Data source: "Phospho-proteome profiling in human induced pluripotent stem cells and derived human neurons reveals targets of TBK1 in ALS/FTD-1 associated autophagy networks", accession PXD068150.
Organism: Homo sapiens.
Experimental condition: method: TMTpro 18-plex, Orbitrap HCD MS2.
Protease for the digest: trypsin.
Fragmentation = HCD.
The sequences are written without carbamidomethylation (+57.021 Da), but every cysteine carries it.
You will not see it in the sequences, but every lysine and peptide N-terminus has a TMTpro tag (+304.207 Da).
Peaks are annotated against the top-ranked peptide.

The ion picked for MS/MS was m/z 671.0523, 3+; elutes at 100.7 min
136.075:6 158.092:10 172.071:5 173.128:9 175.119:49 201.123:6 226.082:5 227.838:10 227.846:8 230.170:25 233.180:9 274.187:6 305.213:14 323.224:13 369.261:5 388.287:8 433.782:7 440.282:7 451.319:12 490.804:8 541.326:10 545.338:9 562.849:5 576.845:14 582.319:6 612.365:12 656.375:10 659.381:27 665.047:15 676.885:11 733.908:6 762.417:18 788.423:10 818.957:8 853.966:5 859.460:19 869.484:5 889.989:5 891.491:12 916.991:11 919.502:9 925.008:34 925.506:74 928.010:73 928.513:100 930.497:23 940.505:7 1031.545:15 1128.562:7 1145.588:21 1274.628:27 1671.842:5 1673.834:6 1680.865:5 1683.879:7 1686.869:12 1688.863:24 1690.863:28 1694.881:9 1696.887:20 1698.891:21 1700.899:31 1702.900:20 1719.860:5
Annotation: 175.119: y1, 274.187: y2, 545.338: y5, 659.381: y6, 788.423: y7, 859.460: y8, 930.497: y9, 1031.545: y10, 1145.588: y11, 1274.628: y12, 369.261: b1(2+), 433.782: b2(2+), 490.804: b3(2+), 541.326: b4(2+), 576.845: b5(2+), 612.365: b6(2+), 676.885: b7(2+), 733.908: b8(2+), 762.417: b9(2+), 818.957: b10(2+), 869.484: b11(2+), 158.092: y1-NH3, 1128.562: y11-NH3, 665.047: p-H2O(3+), 305.213: tag ion
Peptide call: KENTAAENGLTVR (confident, 99%)
PTMs: only the fixed ones | Chemical formula: C73[13C]14H149N21[15N]4O28 | Monoisotopic mass: 2010.1355 Da | Mass error: -0.2 ppm | Intensity explained: 35% | Backbone bonds with an ion: 12 of 12 | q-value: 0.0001 | Organism: Homo sapiens | Precursor neutral mass: 2010.135 Da | Residues whose order the peaks leave open: none